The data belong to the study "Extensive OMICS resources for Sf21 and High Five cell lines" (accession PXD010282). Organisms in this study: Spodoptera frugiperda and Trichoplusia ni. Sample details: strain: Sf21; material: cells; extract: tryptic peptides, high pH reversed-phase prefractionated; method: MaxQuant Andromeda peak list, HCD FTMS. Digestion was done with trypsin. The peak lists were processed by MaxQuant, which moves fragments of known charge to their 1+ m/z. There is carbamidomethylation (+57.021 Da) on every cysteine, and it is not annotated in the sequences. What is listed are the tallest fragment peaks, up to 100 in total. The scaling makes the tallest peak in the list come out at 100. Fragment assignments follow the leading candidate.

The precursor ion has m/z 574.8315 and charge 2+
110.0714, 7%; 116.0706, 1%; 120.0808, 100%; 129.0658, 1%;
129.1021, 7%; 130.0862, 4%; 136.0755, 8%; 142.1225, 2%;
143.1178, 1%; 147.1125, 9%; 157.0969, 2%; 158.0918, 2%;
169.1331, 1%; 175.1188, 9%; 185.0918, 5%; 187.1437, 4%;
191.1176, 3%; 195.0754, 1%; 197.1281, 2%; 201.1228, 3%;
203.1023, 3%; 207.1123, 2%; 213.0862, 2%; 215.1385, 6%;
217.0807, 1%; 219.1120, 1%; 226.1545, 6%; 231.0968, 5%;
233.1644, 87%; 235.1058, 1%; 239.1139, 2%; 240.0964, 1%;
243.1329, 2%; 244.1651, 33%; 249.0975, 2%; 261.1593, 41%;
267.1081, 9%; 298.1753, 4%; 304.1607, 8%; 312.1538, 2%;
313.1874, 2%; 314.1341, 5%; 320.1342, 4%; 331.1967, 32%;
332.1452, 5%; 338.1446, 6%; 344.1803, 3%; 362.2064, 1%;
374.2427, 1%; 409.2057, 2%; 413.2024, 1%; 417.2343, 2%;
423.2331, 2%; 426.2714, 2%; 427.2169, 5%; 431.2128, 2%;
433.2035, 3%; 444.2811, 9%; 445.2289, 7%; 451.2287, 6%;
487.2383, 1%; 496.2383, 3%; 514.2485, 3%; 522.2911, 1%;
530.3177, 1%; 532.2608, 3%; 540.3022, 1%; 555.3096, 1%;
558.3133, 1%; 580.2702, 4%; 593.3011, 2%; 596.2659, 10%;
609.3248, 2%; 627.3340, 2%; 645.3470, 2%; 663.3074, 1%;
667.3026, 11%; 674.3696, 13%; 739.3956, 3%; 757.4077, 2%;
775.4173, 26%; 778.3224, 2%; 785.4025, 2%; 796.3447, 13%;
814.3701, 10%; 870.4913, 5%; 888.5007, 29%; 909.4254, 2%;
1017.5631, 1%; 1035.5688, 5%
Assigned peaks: 120.0808 immonium F, 129.1021 y1-H2O, 130.0862 y1-NH3, 147.1125 y1, 157.0969 SP-CO internal, 185.0918 SP internal, 187.1437 LT-CO internal, 197.1281 LT-H2O internal, 201.1228 IS internal, 203.1023 TT internal, 213.0862 TE-H2O internal, 215.1385 LT internal, 226.1545 y2-H2O, 231.0968 TE internal, 233.1644 a2, 243.1329 EI internal, 244.1651 y2, 261.1593 b2, 298.1753 ISP internal, 313.1874 y3-H2O, 314.1341 TTE-H2O internal, 331.1967 y3, 332.1452 TTE internal, 344.1803 TEI internal, 362.2064 FLT internal, 374.2427 b3, 426.2714 y4-H2O, 427.2169 EISP internal, 431.2128 TEIS internal, 444.2811 y4, 445.2289 LTTE internal, 555.3096 y5-H2O, 674.3696 y6, 757.4077 y7-H2O, 775.4173 y7, 870.4913 y8-H2O, 888.5007 y8, 1017.5631 y9-H2O, 1035.5688 y9
Top candidate: LFLTTEISPK
Confidence: very strong, 99%
Theoretical neutral mass: 1147.6489 Da
Backbone bonds with an ion: 8 of 9
Precursor neutral mass: 1147.648 Da
Order taken from the database: T5-E6